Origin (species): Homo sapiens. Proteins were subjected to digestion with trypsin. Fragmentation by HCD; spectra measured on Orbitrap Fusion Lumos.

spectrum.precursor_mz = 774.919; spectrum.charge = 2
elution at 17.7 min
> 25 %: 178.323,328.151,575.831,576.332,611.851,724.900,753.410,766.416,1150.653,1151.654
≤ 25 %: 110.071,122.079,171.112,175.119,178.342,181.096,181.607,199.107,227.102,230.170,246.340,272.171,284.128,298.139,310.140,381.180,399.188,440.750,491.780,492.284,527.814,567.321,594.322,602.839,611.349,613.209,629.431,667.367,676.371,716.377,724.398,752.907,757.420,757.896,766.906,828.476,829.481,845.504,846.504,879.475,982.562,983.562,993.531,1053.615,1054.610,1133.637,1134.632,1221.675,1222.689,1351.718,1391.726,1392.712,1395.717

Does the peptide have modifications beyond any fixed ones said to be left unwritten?
Yes, namely a TMT 6/10/11-plex tag on K10.

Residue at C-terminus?
R, arginine.

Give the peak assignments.
175.119 y1; 272.171 y2; 629.431 y3; 845.504 y5; 982.562 y6; 491.780 y6++; 1150.653 y8; 575.831 y8++; 611.349 y9++; 724.398 y11++; 199.107 b2; 328.151 b3; 399.188 b4; 828.476 y5-NH3; 1133.637 y8-NH3; 567.321 y8-NH3++; 602.839 y9-NH3++; 181.096 b2-H2O; 310.140 b3-H2O; 381.180 b4-H2O; 171.112 a2; 766.416 prec-NH3++; 298.139 internal PEA; 110.071 imm(H); 230.170 intact tag; 829.481 y5-NH3 M+1

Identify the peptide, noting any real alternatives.
TPEAPAHSEK[TMT6plex]PR
Match probability: 0.99

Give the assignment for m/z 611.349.
The peak at m/z 611.349 is y9++: the last 9 residues (APAHSEKPR), charge 2+.

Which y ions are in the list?
y1, y2, y3, y5, y6, y8, y9 and y11.

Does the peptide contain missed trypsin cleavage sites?
Zero missed sites.

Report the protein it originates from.
SPATS2-like protein (SPATS2L, Q9NUQ6), residues 498 to 509.